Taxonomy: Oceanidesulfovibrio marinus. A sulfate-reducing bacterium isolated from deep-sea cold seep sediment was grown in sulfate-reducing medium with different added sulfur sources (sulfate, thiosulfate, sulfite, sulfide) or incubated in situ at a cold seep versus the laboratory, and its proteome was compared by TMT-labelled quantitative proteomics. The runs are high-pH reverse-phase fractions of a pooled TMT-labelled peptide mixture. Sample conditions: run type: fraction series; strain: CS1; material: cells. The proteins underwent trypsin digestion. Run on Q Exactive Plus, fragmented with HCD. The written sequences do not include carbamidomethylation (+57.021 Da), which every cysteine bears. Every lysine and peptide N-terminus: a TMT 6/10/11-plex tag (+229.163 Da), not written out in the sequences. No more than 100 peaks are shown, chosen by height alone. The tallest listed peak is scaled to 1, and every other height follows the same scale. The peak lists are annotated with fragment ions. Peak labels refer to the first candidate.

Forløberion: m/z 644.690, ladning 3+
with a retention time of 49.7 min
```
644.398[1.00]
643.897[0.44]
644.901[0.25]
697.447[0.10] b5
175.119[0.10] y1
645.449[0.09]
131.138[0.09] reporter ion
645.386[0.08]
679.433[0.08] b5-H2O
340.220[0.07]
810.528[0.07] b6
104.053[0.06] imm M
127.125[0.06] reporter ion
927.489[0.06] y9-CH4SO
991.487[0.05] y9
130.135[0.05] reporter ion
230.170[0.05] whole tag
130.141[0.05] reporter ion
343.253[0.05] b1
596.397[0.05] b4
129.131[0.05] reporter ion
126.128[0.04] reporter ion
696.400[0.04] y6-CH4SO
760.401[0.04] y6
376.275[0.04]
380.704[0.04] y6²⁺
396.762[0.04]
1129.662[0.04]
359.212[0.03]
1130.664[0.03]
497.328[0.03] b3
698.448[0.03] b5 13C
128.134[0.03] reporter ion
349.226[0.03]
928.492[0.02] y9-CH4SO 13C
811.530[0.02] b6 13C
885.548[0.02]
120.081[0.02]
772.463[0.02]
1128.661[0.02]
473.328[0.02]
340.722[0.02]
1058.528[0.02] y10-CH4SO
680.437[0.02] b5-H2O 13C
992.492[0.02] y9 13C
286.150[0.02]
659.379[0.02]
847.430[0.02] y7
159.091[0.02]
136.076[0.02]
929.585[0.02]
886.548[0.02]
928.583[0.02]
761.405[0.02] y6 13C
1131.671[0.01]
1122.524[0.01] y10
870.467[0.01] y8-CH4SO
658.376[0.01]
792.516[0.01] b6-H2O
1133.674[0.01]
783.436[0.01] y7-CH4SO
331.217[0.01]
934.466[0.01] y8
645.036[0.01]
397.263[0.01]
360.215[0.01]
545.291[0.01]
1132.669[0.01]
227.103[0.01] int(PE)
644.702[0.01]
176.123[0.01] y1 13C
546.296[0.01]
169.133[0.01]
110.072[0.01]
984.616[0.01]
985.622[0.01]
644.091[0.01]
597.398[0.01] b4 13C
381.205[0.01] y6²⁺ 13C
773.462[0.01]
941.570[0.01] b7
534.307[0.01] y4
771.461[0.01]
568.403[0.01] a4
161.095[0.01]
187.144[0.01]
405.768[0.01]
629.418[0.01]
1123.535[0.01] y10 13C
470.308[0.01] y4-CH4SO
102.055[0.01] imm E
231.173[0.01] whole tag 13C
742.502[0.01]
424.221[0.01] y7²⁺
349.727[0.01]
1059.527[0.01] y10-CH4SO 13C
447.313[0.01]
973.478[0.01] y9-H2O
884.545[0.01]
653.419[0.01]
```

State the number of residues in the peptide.
The peptide has 16 residues.

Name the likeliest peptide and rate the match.
LPGVTLMGSSPEM[+15.9949]LVR
How sure: 99%
Alternatives: none